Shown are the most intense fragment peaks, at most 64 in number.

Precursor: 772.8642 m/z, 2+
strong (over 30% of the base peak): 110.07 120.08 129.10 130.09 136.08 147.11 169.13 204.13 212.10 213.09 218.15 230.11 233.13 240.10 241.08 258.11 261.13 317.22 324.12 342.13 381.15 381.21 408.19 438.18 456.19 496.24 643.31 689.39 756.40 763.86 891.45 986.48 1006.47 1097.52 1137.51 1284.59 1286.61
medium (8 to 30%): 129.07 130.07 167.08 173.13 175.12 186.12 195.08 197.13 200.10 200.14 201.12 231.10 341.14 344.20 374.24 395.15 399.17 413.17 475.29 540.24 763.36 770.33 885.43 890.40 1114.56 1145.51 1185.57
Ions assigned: imm(F) = 120.08 | y1-H2O = 129.10 | y1-NH3 = 130.09 | imm(Y) = 136.08 | y1 = 147.11 | int(AQ) = 200.10 | y2-H2O = 200.14 | y2-NH3 = 201.12 | int(ET-H2O) = 213.09 | y2 = 218.15 | a2 = 230.11 | int(ET) = 231.10 | b2-H2O = 240.10 | b2-NH3 = 241.08 | b2 = 258.11 | b3-H2O = 341.14 | b3-NH3 = 342.13 | y3 = 381.21 | b4-NH3 = 413.17 | y4 = 496.24 | b5-H2O = 540.24 | y5 = 643.31 | y6 = 756.40 | p-H2O++ = 763.36 | p-NH3++ = 763.86 | b7-H2O = 770.33 | y7 = 885.43 | y8 = 986.48 | y9-NH3 = 1097.52 | b10-H2O = 1145.51 | y10 = 1185.57 | y11 = 1286.61
Peptide matches:
1. QETAQTEIFDYAK as its M+1 isotope - strong
Mods: none; Share of listed intensity explained: 52%; Measured neutral mass: 1543.714 Da (M+1 peak); Order not shown by the fragments: Q1-E2, A4-Q5
Probable second peptide in the scan: M[Oxidation]IFMDSDTAITQR (2+), giving y1 = 175.12 | b2 = 261.13 | b3 = 408.19 | y6 = 689.39 | y8 = 891.45 | y9 = 1006.47 | y10 = 1137.51 | y11 = 1284.59

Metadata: Sample species: Mytilus edulis. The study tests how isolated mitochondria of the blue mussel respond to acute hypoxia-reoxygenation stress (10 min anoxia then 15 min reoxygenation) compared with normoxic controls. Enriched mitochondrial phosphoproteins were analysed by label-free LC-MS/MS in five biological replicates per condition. Experimental condition: material: digestive gland mitochondria; extract: phosphoprotein enrichment; treatment: hypoxia-reoxygenation (10 min anoxia, 15 min reoxygenation). Proteolysis was carried out with trypsin. Spectra from Q Exactive.